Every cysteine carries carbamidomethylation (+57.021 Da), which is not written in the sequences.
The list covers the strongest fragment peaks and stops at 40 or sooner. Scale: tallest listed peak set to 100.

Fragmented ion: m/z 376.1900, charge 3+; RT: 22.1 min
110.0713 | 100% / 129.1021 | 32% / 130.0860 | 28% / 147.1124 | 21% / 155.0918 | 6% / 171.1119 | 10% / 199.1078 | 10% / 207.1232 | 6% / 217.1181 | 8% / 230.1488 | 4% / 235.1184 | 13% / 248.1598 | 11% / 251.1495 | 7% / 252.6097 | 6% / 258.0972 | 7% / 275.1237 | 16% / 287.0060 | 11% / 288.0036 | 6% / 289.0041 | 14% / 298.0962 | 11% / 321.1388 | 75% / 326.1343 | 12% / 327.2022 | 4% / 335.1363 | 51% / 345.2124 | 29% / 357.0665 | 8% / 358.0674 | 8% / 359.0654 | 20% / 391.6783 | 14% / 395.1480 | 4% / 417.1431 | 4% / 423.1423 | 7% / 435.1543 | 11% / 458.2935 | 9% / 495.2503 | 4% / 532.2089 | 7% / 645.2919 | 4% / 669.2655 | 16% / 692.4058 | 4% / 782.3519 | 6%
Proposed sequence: HHCPHLPTK
Conf.: 0.99
PTMs: only the fixed ones | Calculated monoisotopic mass: 1125.5502 Da | Precursor error: -1.8 ppm | Explained intensity: 71% | Backbone bonds with an ion: 8 of 8 | From protein: Stabilizer of axonemal microtubules 1 (SAXO1, Q8IYX7) | Position in protein: 15-23 | Taxon: Homo sapiens | Neutral mass: 1125.548 Da
Fragment matches:
110.0713 | 100% [H immonium] / 129.1021 | 32% [y1-H2O] / 130.0860 | 28% [y1-NH3] / 147.1124 | 21% [y1] / 155.0918 | 6% [?] / 171.1119 | 10% [PT-CO internal] / 199.1078 | 10% [PT internal] / 207.1232 | 6% [PH-CO internal] / 217.1181 | 8% [?] / 230.1488 | 4% [y2-H2O] / 235.1184 | 13% [PH internal] / 248.1598 | 11% [y2] / 251.1495 | 7% [HL internal] / 252.6097 | 6% [?] / 258.0972 | 7% [?] / 275.1237 | 16% [b2] / 287.0060 | 11% [?] / 288.0036 | 6% [?] / 289.0041 | 14% [?] / 298.0962 | 11% [HC internal] / 321.1388 | 75% [?] / 326.1343 | 12% [b5-H2O^2] / 327.2022 | 4% [y3-H2O] / 335.1363 | 51% [b5^2] / 345.2124 | 29% [y3] / 357.0665 | 8% [?] / 358.0674 | 8% [?] / 359.0654 | 20% [?] / 391.6783 | 14% [b6^2] / 395.1480 | 4% [HCP internal] / 417.1431 | 4% [b3-H2O] / 423.1423 | 7% [?] / 435.1543 | 11% [b3] / 458.2935 | 9% [y4] / 495.2503 | 4% [y8^2] / 532.2089 | 7% [b4] / 645.2919 | 4% [?] / 669.2655 | 16% [b5] / 692.4058 | 4% [y6] / 782.3519 | 6% [b6]

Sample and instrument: The sample originates from Homo sapiens. Recorded for this sample: material: ejaculated spermatozoa. Protease used: trypsin. These are HCD spectra.